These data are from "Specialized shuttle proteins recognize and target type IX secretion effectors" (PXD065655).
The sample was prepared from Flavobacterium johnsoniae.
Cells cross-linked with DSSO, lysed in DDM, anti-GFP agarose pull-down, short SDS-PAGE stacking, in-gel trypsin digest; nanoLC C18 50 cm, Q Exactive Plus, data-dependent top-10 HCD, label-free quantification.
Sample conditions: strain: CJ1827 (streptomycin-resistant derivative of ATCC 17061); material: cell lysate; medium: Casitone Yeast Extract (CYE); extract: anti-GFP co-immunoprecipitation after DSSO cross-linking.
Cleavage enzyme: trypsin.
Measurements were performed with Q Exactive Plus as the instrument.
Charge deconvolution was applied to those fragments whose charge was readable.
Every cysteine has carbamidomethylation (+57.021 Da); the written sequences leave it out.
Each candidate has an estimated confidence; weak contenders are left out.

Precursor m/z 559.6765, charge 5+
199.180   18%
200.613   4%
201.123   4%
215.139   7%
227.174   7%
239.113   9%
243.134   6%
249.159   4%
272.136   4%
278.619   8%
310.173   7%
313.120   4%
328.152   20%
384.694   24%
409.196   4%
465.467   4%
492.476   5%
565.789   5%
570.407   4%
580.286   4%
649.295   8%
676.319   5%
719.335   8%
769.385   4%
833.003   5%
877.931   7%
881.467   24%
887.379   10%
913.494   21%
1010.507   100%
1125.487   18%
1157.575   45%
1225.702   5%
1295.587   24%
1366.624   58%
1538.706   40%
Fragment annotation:
310.17 → y2 +YK
887.38 → y7
1125.49 → y9 +TH
1295.59 → y11 +GI
1366.62 → y12 +A
719.34 → y13^2+ +A
1538.71 → y14 +T
676.32 → y18^3+
272.14 → b2 +RD
409.20 → b3 +H
278.62 → b4^2+ +M(+15.99)
328.15 → b5^2+ +V
384.69 → b6^2+ +L
881.47 → b7 +L
1010.51 → b8 +E
1157.58 → b9 +F
199.18 → int(LL-CO)
201.12 → int(VT)
215.14 → int(IT)
227.17 → int(LL)
239.11 → int(TH)
243.13 → int(LE)
Candidates:
1. RDHM(+15.99)VLLEFVTAAGITHGM(+31.99)DELYK, probability 85%
Modifications: oxidation on M4 and dioxidation on M19
Matched intensity: 84%
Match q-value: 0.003
Source protein: Green fluorescent protein (GFP, P42212)
Protein positions: 215-238
Order not shown by the fragments: R1-D2, G14-I15, T16-H17, G18-L22, Y23-K24